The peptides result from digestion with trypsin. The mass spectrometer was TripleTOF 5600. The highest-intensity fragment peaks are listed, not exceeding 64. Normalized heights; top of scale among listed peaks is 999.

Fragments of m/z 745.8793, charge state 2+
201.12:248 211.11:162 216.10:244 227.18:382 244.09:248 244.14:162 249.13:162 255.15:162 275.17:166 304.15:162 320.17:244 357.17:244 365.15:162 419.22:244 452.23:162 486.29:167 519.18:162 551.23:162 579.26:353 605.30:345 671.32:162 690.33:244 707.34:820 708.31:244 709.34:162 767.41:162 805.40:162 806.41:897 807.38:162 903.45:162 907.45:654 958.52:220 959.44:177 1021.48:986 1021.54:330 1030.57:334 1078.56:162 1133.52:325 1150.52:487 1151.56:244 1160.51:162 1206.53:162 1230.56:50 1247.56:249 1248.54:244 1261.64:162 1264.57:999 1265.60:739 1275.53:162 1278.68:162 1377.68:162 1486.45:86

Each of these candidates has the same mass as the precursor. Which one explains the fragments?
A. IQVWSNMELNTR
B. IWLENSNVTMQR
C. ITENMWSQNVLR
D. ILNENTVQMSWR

D: ILNENTVQMSWR. Matched fragment ions of the b and y series: 2 for A, 1 for B, 1 for C and 9 for D.

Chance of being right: 90%
Marked peaks: 579.26 (y(4)) | 707.34 (y(5)) | 806.41 (y(6)) | 907.45 (y(7)) | 1021.48 (y(8)) | 1150.52 (y(9)) | 1264.57 (y(10)) | 1377.68 (y(11)) | 227.18 (b(2)) | 1133.52 (y(9)-NH3) | 1247.56 (y(10)-NH3) | 767.41 (b(7)-NH3) | 216.10 (internal NT) | 244.09 (internal NE)